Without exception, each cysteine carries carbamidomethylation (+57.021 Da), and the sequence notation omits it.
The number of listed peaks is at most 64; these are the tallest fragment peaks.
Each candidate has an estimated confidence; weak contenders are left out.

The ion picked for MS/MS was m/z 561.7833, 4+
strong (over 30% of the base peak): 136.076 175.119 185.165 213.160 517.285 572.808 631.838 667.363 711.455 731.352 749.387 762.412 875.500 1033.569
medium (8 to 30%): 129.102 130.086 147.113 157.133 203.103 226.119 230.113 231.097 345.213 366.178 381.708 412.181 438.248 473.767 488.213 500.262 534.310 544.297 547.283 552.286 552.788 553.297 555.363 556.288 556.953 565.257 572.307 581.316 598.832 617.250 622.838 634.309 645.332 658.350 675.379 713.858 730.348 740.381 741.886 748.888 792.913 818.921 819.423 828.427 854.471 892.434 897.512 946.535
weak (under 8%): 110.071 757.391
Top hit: LVTEM[+15.9949]GTYATQSALSSSRPTK
Chance of being right: 99%
Calculated mass: 2243.1104 Da; Explained intensity: 65%; Bonds covered: 13 of 20; Measured neutral mass: 2243.104 Da; Residues whose order the peaks leave open: L1-V2, T3-M5, G6-T7, S16-R18, P19-T20
Peak annotations:
129.102 → y1-H2O
130.086 → y1-NH3
136.076 → Y immonium
147.113 → y1
185.165 → a2
203.103 → internal-TE-CO
213.160 → b2
230.113 → internal-TQ
231.097 → internal-TE
345.213 → y3
381.708 → y7 2+
438.248 → y8 2+
473.767 → y9 2+
517.285 → y10 2+
552.286 → y16 3+
572.307 → y11-H2O 2+
572.808 → y11-NH3 2+
581.316 → y11 2+
622.838 → y12-H2O 2+
631.838 → y12 2+
658.350 → y6-NH3
667.363 → y13 2+
675.379 → y6
730.348 → b7-H2O
740.381 → y14-NH3 2+
748.888 → y14 2+
749.387 → y14 2+ 13C
762.412 → y7
818.921 → y16-H2O 2+
819.423 → y16-NH3 2+
875.500 → y8
892.434 → y17-H2O 2+
946.535 → y9
1033.569 → y10

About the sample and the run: Sample: Homo sapiens. The digestion used trypsin. Note that fragmentation was by HCD.